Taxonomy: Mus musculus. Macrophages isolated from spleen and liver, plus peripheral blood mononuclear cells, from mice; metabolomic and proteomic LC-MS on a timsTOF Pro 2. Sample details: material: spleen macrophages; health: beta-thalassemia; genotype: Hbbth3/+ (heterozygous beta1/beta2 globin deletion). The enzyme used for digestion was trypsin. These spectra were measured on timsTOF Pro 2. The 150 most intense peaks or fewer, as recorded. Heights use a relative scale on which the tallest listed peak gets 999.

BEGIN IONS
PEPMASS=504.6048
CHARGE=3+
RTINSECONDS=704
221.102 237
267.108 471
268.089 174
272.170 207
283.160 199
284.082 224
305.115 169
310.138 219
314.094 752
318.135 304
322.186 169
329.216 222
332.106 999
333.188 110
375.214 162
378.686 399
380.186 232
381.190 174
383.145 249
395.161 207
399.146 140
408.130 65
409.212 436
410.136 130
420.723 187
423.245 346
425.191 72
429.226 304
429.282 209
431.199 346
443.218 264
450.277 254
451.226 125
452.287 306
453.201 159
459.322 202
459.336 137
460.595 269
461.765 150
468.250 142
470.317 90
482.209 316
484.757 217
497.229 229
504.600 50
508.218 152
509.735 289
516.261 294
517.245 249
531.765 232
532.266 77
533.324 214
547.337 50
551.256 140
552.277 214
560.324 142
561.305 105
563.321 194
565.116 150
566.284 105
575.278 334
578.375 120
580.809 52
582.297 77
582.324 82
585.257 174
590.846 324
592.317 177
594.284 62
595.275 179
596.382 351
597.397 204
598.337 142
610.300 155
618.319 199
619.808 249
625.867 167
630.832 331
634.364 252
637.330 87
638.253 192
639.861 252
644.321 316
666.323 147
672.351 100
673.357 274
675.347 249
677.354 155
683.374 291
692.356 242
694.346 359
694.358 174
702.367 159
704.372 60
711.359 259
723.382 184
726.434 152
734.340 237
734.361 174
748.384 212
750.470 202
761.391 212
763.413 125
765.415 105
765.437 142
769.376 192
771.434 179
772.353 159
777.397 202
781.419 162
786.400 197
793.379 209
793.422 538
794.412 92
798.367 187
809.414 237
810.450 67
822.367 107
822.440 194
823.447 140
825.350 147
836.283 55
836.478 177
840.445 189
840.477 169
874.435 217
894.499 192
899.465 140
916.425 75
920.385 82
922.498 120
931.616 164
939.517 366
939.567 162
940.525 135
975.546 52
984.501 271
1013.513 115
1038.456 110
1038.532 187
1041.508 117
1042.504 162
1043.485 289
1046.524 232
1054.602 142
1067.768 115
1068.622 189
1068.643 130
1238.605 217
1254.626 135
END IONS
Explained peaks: 459.322: y4 | 596.382: y5 | 840.445: y7 | 420.723: y7++ | 939.517: y8 | 590.846: y10++ | 634.364: y11++ | 423.245: y11+++ | 332.106: b3 | 672.351: b6 | 916.425: b8 | 329.216: y3-NH3 | 822.440: y7-H2O | 922.498: y8-NH3 | 314.094: b3-H2O | 769.376: b7-H2O | 610.300: b11-H2O++ | 504.600: parent+++ | 823.447: y7-H2O isotope | 940.525: y8 isotope
Rank 1: DESLKVDEHLAKK
Assignment confidence: almost certain, 99%
PTMs: none
Elemental formula: C65H110N18O23
Error: -4.3 ppm
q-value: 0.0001
Protein: Annexin A3 (Anxa3, O35639)
Residues: 165-177
Measured neutral mass: 1510.793 Da
Residues the ladder does not order: D1-E2, L4-K5, D7-E8, L10-K13